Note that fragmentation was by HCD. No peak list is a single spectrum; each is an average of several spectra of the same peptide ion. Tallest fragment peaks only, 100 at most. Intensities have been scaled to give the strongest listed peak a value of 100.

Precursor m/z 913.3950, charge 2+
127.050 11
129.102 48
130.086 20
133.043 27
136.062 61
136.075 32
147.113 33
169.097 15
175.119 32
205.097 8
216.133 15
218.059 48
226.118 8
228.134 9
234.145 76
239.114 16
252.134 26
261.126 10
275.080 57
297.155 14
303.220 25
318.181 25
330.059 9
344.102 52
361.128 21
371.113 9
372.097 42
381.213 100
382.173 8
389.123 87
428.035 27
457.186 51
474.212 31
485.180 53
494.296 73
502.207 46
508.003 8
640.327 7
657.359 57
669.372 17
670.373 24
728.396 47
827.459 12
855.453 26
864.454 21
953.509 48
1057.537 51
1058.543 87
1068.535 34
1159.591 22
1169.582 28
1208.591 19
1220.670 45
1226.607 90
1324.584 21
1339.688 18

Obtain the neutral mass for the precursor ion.
1824.775 Da, which is the difference m/z − 1.00728 multiplied by 2.

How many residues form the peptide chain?
17 residues.

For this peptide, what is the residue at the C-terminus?
Lysine [K].

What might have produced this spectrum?
#1 C(cam)GGNLGTDGS(ph)VAYLFSK (high)

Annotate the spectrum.
147.113: y1, 234.145: y2, 381.213: y3, 494.296: y4, 657.359: y5, 728.396: y6, 827.459: y7, 1324.584: y12, 218.059: b2, 275.080: b3, 389.123: b4, 502.207: b5, 129.102: y1-H2O, 130.086: y1-NH3, 216.133: y2-H2O, 640.327: y5-NH3, 953.509: y9-H3PO4, 1068.535: y10-H3PO4, 1169.582: y11-H3PO4, 1226.607: y12-H3PO4, 1339.688: y13-H3PO4, 371.113: b4-H2O, 372.097: b4-NH3, 485.180: b5-NH3, 133.043: a1, 361.128: a4, 474.212: a5, 228.134: internal-NL, 136.075: Y immonium

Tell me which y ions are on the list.
y1, y2, y3, y4, y5, y6, y7 and y12.